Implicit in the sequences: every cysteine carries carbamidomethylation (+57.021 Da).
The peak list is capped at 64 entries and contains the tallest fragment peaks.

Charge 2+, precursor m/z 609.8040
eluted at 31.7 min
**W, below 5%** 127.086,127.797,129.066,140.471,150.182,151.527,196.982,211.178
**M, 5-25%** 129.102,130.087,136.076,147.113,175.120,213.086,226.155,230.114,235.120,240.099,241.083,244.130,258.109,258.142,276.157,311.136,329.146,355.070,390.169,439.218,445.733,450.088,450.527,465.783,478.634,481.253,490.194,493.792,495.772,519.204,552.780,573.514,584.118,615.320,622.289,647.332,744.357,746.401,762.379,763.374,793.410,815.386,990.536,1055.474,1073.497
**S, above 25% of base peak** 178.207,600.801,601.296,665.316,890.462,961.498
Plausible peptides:
1. QEAPKPEYEK [0.99]
Formula: C54H83N13O19 | Calculated monoisotopic mass: 1217.5928 Da | Precursor mass error: +0.5 ppm | Backbone bonds with an ion: 7 of 9 | Observed mass: 1217.593 Da | Residues whose order the peaks leave open: Q1-E2, P6-E7
Marked peaks:
parent-NH3^2+: 601.296
parent-H2O^2+: 600.801
y5: 665.316
y7: 890.462
y8: 961.498
PK internal: 226.155
y1-H2O: 129.102
b2: 258.109
b3: 329.146
y1: 147.113
a2: 230.114
imm Y: 136.076
b2-H2O: 240.099
b3-H2O: 311.136
y8^2+: 481.253
b9-NH3: 1055.474
y3: 439.218
y1-NH3: 130.087
b2-NH3: 241.083
b7-H2O: 762.379
y2-H2O: 258.142
PKPEYE internal: 744.357
y2: 276.157
y6: 793.410
y7^2+: 445.733
PEY internal: 390.169

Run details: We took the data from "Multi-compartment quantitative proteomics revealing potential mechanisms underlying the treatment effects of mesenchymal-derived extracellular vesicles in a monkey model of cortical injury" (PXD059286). Taxon: Macaca mulatta. Digestion: trypsin. Acquisition: HCD on Orbitrap Fusion Lumos.